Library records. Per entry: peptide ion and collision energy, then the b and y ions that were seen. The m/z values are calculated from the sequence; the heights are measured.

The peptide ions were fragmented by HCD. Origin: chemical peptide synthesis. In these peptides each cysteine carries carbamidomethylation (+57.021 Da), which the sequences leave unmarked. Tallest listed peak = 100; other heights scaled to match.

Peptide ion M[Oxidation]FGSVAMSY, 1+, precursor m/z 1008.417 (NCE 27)
269.113 17 y2
295.111 100 b2
352.133 65 b3
400.154 14 y3
439.165 53 b4
538.233 31 b5
609.270 59 b6
740.311 23 b7

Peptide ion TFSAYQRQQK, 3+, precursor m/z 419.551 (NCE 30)
147.113 34 y1
249.123 11 b2
275.171 2 y2
344.198 2 y5^2+
425.730 36 y6^2+
461.249 23 y7^2+
504.765 100 y8^2+
555.770 42 b9^2+
559.331 14 y4
578.299 20 y9^2+
687.390 25 y5
850.453 30 y6
921.490 9 y7
1008.522 2 y8

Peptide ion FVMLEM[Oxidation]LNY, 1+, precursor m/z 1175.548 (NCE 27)
247.144 42 b2
296.124 22 y2
378.185 74 b3
409.208 9 y3
491.269 32 b4
556.244 42 y4
620.311 66 b5
685.286 10 y5
767.347 100 b6
798.370 10 y6
880.431 58 b7
929.411 14 y7
994.474 17 b8

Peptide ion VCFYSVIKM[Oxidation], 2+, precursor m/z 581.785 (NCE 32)
166.053 23 y1
260.106 100 b2
294.148 94 y2
407.175 17 b3
407.232 44 y3
452.236 3 y7^2+
506.301 12 y4
532.251 6 y8^2+
570.238 1 b4
593.333 47 y5
657.270 4 b5
756.396 45 y6
903.464 52 y7
1063.495 12 y8

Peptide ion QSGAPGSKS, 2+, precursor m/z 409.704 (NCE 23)
106.050 6 y1
216.098 10 b2
234.145 7 y2
238.129 42 y5^2+
321.177 4 y3
344.156 3 b4
357.182 8 b8^2+
378.198 12 y4
475.251 100 y5
546.288 5 y6
603.310 22 y7
690.342 9 y8

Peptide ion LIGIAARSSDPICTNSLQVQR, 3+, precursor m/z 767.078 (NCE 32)
175.119 19 y1
227.175 36 b2
284.197 32 b3
303.178 14 y2
397.281 4 b4
402.246 16 y3
492.777 4 b10^2+
530.305 26 y4
541.304 4 b11^2+
553.275 3 y9^2+
643.389 17 y5
658.343 4 y11^2+
730.421 31 y6
759.372 20 y13^2+
782.488 3 b8
844.464 36 y7
916.458 10 y16^2+
945.511 44 y8
951.976 31 y17^2+
984.547 64 b10
1008.518 6 y18^2+
1037.029 100 y19^2+
1081.600 9 b11
1093.571 8 y20^2+
1105.542 59 y9
1194.684 22 b12
1218.626 3 y10
1315.679 34 y11

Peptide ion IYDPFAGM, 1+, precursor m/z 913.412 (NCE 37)
150.058 43 y1
207.080 51 y2
277.155 47 b2
278.117 44 y3
392.182 100 b3
425.185 27 y4
489.234 13 b4
522.238 68 y5
636.303 13 b5

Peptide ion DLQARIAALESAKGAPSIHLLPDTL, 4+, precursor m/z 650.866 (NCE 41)
132.102 100 y1
229.118 13 b2
233.150 26 y2
357.177 5 b3
384.722 4 b7^2+
420.240 3 b8^2+
428.214 4 b4
445.229 2 y4
476.782 4 b9^2+
541.304 3 b10^2+
584.315 8 b5
635.354 8 y19^3+
644.022 37 b19^3+
681.716 9 b20^3+
684.386 4 b13^2+
697.399 7 b6
712.896 9 b14^2+
719.411 7 b21^3+
748.415 23 b15^2+
768.436 16 b7
791.448 4 y23^3+
796.941 3 b16^2+
839.473 35 b8
840.457 25 b17^2+
896.999 54 b18^2+
952.557 28 b9
965.529 13 b19^2+
1008.572 4 y9
1022.071 11 b20^2+
1078.613 7 b21^2+
1081.600 25 b10
1168.632 8 b11
1239.669 25 b12

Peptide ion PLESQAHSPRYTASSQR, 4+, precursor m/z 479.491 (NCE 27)
175.119 4 y1
211.144 8 b2
382.190 7 b7^2+
474.233 5 b9^2+
480.241 100 b13^3+
525.926 7 y14^3+
533.275 13 y9^2+
555.277 4 b5
568.940 39 y15^3+
576.791 23 y10^2+
606.634 43 y16^3+
645.321 14 y11^2+
680.839 6 y12^2+
788.385 8 y14^2+
812.390 4 y7

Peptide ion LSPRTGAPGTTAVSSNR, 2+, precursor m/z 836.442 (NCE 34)
175.119 44 y1
463.226 18 y4
555.799 10 b12^2+
683.383 20 b7
736.384 48 y15^2+
989.501 100 y10
1039.553 11 b11
1060.538 13 y11
1117.560 23 y12
1209.659 20 b13
1218.607 45 y13
1497.766 16 b16

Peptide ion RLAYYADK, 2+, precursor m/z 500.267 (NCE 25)
147.113 48 y1
262.140 39 y2
333.177 13 y3
334.182 2 b5^2+
341.230 3 b3
496.240 6 y4
504.293 20 b4
667.356 30 b5
730.341 3 y6
738.393 53 b6
843.425 5 y7
853.420 100 b7

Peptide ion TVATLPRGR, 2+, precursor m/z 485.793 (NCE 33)
175.119 2 y1
201.123 11 b2
232.140 1 y2
243.151 1 y4^2+
272.160 3 b3
299.693 1 y5^2+
350.217 2 y6^2+
373.208 2 b4
385.735 8 y7^2+
388.242 1 y3
435.269 4 y8^2+
485.294 10 y4
486.292 100 b5
598.378 2 y5
699.426 4 y6
739.446 1 b7
770.463 13 y7
796.468 1 b8
869.532 1 y8

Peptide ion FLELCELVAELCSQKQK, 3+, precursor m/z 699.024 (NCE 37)
147.113 52 y1
261.160 100 b2
390.202 22 b3
403.266 21 y3
618.357 21 y5
778.388 32 y6
891.472 41 y7
1020.514 18 y8
1091.551 75 y9
1190.620 40 y10

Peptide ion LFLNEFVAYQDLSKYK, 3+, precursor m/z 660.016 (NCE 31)
147.113 7 y1
261.160 76 b2
310.176 16 y2
319.697 1 y5^2+
374.244 4 b3
438.271 8 y3
522.772 7 y8^2+
525.303 16 y4
558.290 17 y9^2+
607.824 10 y10^2+
617.329 4 b5
638.387 13 y5
681.359 22 y11^2+
745.880 21 y12^2+
753.414 23 y6
764.398 4 b6
802.901 59 y13^2+
859.443 100 y14^2+
863.466 4 b7
881.473 23 y7
932.978 37 y15^2+
934.503 1 b8
1044.536 39 y8
1097.567 3 b9
1115.573 72 y9
1214.642 29 y10
1361.710 14 y11
1490.753 4 y12